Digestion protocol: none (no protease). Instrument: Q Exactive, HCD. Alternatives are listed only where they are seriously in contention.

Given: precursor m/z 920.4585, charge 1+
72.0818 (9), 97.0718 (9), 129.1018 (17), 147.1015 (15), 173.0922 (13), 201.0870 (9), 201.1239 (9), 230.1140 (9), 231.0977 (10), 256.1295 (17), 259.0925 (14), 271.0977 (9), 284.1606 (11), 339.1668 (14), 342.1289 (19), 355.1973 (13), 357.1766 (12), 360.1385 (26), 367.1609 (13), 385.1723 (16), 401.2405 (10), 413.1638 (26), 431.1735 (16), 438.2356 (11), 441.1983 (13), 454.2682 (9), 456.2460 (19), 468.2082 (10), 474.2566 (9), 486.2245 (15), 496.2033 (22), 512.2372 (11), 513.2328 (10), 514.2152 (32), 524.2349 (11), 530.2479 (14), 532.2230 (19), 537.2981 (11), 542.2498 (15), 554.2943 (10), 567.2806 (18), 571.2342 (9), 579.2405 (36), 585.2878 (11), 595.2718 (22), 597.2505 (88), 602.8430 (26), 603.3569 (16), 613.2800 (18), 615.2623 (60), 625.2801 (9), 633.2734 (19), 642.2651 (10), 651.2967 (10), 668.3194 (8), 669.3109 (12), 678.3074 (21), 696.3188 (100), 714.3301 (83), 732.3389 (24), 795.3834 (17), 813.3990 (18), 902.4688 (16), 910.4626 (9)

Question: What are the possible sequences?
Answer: EETATTVVA (0.99)

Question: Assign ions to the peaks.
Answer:
259.09  b2 +EE
360.14  b3 +T
431.17  b4 +A
532.22  b5 +T
633.27  b6 +T
732.34  b7 +V
413.16  b4-H2O
514.22  b5-H2O
615.26  b6-H2O
714.33  b7-H2O
813.40  b8-H2O
231.10  a2
401.24  int. TTVV
72.08  Imm-V